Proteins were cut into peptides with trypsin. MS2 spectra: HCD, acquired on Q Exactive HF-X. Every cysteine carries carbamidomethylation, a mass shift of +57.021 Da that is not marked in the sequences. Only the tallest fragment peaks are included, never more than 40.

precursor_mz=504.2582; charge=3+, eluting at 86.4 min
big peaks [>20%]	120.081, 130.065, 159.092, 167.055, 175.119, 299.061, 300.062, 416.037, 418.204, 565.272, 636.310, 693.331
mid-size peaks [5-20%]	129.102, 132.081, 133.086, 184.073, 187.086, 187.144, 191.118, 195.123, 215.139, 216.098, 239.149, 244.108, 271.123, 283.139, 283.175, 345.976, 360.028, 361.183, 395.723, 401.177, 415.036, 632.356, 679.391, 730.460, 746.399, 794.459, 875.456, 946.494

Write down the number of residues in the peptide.
Peptide length = 13 residues.

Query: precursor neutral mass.
Mass (neutral) 1509.753 Da, computed as (m/z − 1.00728) × 3.

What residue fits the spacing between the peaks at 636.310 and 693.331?
The gap amounts to 57.021; the matching residue is glycine (G) at residue mass 57.021.

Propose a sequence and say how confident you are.
KFLGWWGAFGGER
Confidence in the match: firm, 99%
Lower-ranked matches: none

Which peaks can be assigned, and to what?
418.204 y4, 120.081 imm. F, 565.272 y5, 159.092 imm. W, 693.331 y7, 636.310 y6, 175.119 y1, 283.139 y5++, 632.356 b5, 361.183 y3, 875.456 b7, 244.108 internal GW, 946.494 b8, 401.177 y4-NH3

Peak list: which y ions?
y1, y3, y4, y5, y6 and y7.

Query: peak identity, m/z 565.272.
The m/z 565.272 peak is y5, meaning the last 5 residues (FGGER), charge 1+.